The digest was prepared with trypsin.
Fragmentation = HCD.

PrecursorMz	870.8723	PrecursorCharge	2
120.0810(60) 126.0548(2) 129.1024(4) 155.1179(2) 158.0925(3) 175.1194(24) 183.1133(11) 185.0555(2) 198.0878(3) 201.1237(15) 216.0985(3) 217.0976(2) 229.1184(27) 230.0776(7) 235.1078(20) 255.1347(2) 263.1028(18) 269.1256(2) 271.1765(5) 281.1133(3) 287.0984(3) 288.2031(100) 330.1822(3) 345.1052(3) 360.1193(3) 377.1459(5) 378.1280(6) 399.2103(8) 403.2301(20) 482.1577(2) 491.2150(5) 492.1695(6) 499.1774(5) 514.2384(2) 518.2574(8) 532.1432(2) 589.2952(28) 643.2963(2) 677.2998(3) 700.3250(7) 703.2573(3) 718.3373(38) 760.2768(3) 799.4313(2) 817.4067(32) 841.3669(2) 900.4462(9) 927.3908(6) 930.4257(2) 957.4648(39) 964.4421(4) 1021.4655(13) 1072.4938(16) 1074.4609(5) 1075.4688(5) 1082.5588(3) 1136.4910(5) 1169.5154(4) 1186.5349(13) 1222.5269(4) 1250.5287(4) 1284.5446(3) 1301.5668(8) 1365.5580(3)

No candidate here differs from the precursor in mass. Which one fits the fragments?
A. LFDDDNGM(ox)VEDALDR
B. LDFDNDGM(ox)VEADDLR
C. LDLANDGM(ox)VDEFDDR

Best fit: B

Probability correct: 99%
Fragment assignments:
288.20 → y2
120.08 → imm. F
957.46 → y9-CH4SO
718.34 → y6
817.41 → y7
589.30 → y5
229.12 → b2
175.12 → y1
235.11 → internal DF-CO
403.23 → y3
263.10 → internal DF
1072.49 → y10-CH4SO
201.12 → a2
1186.53 → y11-CH4SO
1021.47 → y9
900.45 → y8-CH4SO
1301.57 → y12-CH4SO
518.26 → y4
230.08 → internal DN
700.33 → y6-H2O
492.17 → internal DFDN
378.13 → internal DFD
491.22 → b4
1136.49 → y10
377.15 → internal FDN
271.18 → y2-NH3
964.44 → y8
1250.53 → y11
703.26 → b6-NH3
760.28 → b7-NH3
287.10 → internal NDG
345.11 → internal DND
158.09 → y1-NH3
1365.56 → y12